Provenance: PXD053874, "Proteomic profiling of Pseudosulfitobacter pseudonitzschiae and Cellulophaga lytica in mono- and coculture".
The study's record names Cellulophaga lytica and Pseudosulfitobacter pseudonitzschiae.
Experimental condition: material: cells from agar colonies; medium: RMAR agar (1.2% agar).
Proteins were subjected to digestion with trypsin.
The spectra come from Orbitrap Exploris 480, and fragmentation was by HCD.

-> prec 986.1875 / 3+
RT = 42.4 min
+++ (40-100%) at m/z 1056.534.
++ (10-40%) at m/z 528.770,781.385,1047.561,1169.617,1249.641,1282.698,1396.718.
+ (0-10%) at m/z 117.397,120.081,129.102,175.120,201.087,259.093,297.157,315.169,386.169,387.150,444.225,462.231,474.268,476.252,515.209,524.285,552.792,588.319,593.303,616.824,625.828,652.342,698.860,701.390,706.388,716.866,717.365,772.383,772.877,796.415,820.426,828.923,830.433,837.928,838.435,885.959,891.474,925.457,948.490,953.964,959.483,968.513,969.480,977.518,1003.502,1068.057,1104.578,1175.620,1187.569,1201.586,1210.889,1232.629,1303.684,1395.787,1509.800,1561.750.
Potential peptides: {"DVGHIALNAGVGAGAEEILIPEENLGLER": "high, 99%"}
Molecular formula: C128H210N36O44
Theoretical neutral mass: 2955.5302 Da
Mass error: +3.6 ppm
Bonds covered: 20 of 28
From protein: ATP-dependent 6-phosphofructokinase (pfkA, F0RIS0)
Residues: 177-205
Taxon: Cellulophaga lytica
Fragment annotation: 1056.53 is y9, 1169.62 is y10, 528.77 is y9++, 781.39 is b17++, 1047.56 is b11, 1282.70 is y11, 1175.62 is b13, 891.47 is b9, 838.44 is b18++ M+1, 616.82 is b14++, 717.37 is b16++ M+1, 706.39 is b7, 837.93 is b18++, 201.09 is internal AE, 716.87 is b16++, 948.49 is b10, 652.34 is b15++, 593.30 is b6, 552.79 is b12++, 830.43 is y7, 387.15 is internal GAEE, 772.88 is b17-NH3++, 259.09 is internal EE, 1303.68 is b15, 588.32 is b13++, 1561.75 is b17, 820.43 is b8, 772.38 is b17-H2O++, 1232.63 is b14, 959.48 is y8, 1104.58 is b12, 297.16 is b6++, 701.39 is y6, 474.27 is y4, 175.12 is y1, 828.92 is b18-H2O++, 524.29 is b11++, 885.96 is b19-NH3++, 1395.79 is y12